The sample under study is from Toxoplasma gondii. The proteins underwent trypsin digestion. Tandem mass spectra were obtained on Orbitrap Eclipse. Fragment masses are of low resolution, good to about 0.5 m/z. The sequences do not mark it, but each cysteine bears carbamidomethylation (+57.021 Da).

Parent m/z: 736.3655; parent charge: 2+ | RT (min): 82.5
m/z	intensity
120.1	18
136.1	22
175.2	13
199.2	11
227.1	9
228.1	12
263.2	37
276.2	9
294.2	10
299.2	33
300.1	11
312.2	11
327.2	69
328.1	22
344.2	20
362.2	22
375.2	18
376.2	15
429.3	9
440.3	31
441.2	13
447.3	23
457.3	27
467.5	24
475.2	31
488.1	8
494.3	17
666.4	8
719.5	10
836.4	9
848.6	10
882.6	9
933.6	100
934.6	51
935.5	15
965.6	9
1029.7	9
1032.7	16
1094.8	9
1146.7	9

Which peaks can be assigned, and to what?
y1 +R (175.2), y4 +FGD (494.3), y6 +GD (666.4), y8 +GI (836.4), y9 +P (933.6), y9^2 (467.5), y10 +V (1032.7), b2 +YY (327.2), b3 +I (440.3), a2 (299.2), F immonium (120.1), y9+i (934.6)

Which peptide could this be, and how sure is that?
  YYIVPGIGDFGDR, confident, 99%

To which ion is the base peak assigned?
m/z: 933.6 | Ion: y9 | Description: the last 9 residues (PGIGDFGDR), charge 1+